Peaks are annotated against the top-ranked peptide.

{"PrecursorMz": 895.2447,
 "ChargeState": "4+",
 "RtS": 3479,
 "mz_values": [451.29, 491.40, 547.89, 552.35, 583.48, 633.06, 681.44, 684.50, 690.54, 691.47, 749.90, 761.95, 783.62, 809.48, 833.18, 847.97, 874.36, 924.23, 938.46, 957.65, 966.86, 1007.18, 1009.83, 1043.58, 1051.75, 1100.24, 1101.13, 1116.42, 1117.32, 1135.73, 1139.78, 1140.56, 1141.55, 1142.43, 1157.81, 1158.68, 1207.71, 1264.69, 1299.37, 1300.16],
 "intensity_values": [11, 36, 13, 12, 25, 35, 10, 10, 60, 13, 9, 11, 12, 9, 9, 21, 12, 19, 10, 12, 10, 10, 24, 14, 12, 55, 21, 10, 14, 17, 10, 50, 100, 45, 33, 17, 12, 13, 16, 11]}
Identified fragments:
  451.29 y1
  552.35 y2
  681.44 y3
  809.48 y4
  938.46 y5
  957.65 y11²⁺
  1007.18 y12²⁺
  1100.24 y14²⁺
  1157.81 y15²⁺
  1299.37 y18²⁺
  491.40 b3²⁺
  547.89 b4²⁺
  583.48 b5²⁺
  1264.69 b6
  633.06 b6²⁺
  690.54 b7²⁺
  783.62 b9²⁺
  833.18 b10²⁺
  761.95 b13³⁺
  847.97 b15³⁺
  924.23 b17³⁺
  966.86 b18³⁺
  1009.83 b19³⁺
  1043.58 b20³⁺
Putative peptide: (tmtpro)-K(tmtpro)EDIAVN(deam)GEVEGK(tmtpro)EEVEQETK(tmtpro), very high, 98%
Mods: a TMTpro tag on the N-terminus, a TMTpro tag on K1, deamidation on N7, a TMTpro tag on K13 and a TMTpro tag on K21; Precursor mass error: -0.6 ppm; Matched intensity: 57%; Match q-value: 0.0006; Source protein: Neurofilament medium polypeptide (NEFM, P07197)

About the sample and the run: Sample origin: Homo sapiens. The sample: material: retina (macular punch inferior to fovea); mixed in multiplex: post-mortem interval 12 h and 18 h, 7 donors; fraction: high pH fraction 22% acetonitrile. The peptides result from digestion with trypsin. Measured on Orbitrap Eclipse (CID). Low-resolution MS/MS; allow 0.5 m/z on fragment masses.